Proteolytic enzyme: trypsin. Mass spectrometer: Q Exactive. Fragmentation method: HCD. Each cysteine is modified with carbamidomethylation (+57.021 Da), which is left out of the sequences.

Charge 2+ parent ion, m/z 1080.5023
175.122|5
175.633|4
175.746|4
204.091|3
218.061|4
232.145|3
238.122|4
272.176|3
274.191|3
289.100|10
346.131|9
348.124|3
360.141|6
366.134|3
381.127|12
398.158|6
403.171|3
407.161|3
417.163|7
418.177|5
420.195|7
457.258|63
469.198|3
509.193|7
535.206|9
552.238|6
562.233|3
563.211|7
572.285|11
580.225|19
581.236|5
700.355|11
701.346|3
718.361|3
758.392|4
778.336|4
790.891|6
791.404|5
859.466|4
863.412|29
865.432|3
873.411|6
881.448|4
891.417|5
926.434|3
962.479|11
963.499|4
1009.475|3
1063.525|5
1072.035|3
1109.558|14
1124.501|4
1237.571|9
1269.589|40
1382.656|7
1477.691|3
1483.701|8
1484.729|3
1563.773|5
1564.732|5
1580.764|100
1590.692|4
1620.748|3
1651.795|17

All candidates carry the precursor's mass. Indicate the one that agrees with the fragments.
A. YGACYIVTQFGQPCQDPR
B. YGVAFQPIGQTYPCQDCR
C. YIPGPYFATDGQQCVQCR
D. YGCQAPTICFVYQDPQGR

D (YGCQAPTICFVYQDPQGR).

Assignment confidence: 0.99
Annotated peaks: y1 = 175.122, internal GC = 218.061, y2 = 232.145, internal CQ = 289.100, internal CQA = 360.141, b3 = 381.127, internal YQD = 407.161, internal GCQA = 417.163, y4 = 457.258, b4 = 509.193, y5 = 572.285, b5 = 580.225, y6 = 700.355, b7 = 778.336, y13^2+ = 790.891, y7 = 863.412, b8-H2O = 873.411, y15-H2O^2+ = 881.448, b8 = 891.417, y8 = 962.479, y9 = 1109.558, y10 = 1269.589, y11 = 1382.656, y12 = 1483.701, y13-NH3 = 1563.773, y13 = 1580.764, y14 = 1651.795